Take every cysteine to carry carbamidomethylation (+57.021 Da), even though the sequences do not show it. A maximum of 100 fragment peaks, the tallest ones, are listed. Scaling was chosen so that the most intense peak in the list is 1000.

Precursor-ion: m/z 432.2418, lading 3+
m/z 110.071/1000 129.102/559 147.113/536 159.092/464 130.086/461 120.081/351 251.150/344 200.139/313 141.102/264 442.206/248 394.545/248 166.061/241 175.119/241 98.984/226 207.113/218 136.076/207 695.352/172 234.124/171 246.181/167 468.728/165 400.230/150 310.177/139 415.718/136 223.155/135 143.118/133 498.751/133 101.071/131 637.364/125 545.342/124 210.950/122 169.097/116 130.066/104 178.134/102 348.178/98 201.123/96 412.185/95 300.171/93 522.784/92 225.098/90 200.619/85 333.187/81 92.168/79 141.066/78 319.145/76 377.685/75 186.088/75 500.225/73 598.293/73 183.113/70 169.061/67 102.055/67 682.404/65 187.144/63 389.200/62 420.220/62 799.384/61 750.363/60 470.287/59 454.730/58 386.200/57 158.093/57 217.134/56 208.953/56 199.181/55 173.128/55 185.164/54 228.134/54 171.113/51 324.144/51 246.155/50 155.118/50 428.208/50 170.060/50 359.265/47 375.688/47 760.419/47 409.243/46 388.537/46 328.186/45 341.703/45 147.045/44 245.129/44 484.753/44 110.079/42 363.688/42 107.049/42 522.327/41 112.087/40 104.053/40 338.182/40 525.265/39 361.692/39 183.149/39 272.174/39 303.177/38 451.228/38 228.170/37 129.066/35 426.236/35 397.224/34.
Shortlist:
1) LHSFQHWLVK [0.99]
Modified residues: none; Chemical formula: C63H91N17O13; Monoisotopic mass: 1293.6982 Da; Precursor mass error: +4.1 ppm; Explained intensity: 46%; Cleavages seen: 8 of 9; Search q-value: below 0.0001; Observed mass: 1293.704 Da
Marked peaks:
101.071 → imm(Q)
110.071 → imm(H)
120.081 → imm(F)
129.102 → y1-H2O
130.086 → y1-NH3
147.113 → y1
159.092 → imm(W)
223.155 → a2
228.170 → y2-H2O
234.124 → b4-H2O^2
246.181 → y2
251.150 → b2
333.187 → y5-NH3^2
338.182 → b3
341.703 → y5^2
359.265 → y3
375.688 → b6^2
394.545 → y9^3
397.224 → y6-NH3^2
426.236 → parent-H2O^3
468.728 → b7^2
500.225 → int. HSFQ
522.784 → y8^2
525.265 → b8^2
545.342 → y4
682.404 → y5
750.363 → b6

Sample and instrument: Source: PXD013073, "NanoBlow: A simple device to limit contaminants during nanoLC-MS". Sample species: Mus musculus. Enzymatic digestion was performed using trypsin. The measurements used Q Exactive as the mass spectrometer and HCD for fragmentation.